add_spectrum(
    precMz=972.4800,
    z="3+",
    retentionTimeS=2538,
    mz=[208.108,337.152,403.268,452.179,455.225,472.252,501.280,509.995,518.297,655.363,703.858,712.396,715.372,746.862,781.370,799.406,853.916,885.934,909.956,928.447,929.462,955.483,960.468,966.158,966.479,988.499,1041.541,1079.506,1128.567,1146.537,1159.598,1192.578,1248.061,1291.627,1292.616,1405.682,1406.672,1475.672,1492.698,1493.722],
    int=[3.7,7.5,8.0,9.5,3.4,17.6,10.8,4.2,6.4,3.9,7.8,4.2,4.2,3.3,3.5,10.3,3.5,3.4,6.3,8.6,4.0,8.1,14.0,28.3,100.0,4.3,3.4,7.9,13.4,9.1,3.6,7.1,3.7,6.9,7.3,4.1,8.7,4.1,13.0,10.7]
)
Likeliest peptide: QPQDEKAEGLINVSNYSLESGHDQKK via the M+1 peak
How sure: 65%
Alternative assignments: Q(+0.98)PQDEKAEGLINVSNYSLESGHDQKK (confidence 15%); QPQ(+0.98)DEKAEGLINVSNYSLESGHDQKK (confidence 5%)
Protein match: Connector enhancer of kinase suppressor of ras 1 (CNKSR1, Q969H4)
Location: 441-466
Protein's organism: Homo sapiens
Precursor neutral mass: 2914.418 Da (M+1 peak)
Fragment assignments (top candidate):
  208.108 b2-18
  337.152 b3-17
  403.268 y3
  452.179 b4-17
  518.297 y4
  655.363 y5
  746.862 y13^2+
  799.406 y7
  909.956 y16^2+
  928.447 y8
  929.462 y25^3+
  966.158 prec-18^3+
  966.479 y17^2+
  1041.541 y9
  1079.506 b10-17
  1128.567 y10
  1192.578 b11-17
  1248.061 b23-17^2+
  1291.627 y11
  1405.682 y12
  1475.672 y13-17
  1492.698 y13

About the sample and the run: The sample analysed here came from Homo sapiens. Proteolysis: trypsin. Fragmentation by HCD.